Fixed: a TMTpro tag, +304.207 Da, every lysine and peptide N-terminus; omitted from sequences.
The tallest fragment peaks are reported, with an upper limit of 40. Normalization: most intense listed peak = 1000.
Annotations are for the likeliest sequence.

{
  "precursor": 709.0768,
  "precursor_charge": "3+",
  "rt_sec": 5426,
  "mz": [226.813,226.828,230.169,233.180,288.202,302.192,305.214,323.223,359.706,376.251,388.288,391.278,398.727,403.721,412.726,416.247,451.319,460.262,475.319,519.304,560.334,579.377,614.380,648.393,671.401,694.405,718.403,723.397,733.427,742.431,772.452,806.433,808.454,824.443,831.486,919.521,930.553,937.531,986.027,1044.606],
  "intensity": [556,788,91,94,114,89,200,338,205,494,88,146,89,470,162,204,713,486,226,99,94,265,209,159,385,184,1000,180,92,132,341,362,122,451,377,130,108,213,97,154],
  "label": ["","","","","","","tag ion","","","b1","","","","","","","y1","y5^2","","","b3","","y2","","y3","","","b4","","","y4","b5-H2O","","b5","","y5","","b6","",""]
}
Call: APSYTLVGLFTGYK
Match confidence: near certain, 99%
Molecular formula: C89[13C]14H159N17[15N]4O26
Monoisotopic mass: 2124.2116 Da
Precursor error: -1.4 ppm
Matched intensity: 40%
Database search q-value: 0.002
Observed mass: 2124.209 Da
Order taken from the database: P2-S3, V7-L9

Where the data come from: enzyme=trypsin. MS instrument: Orbitrap Fusion Lumos.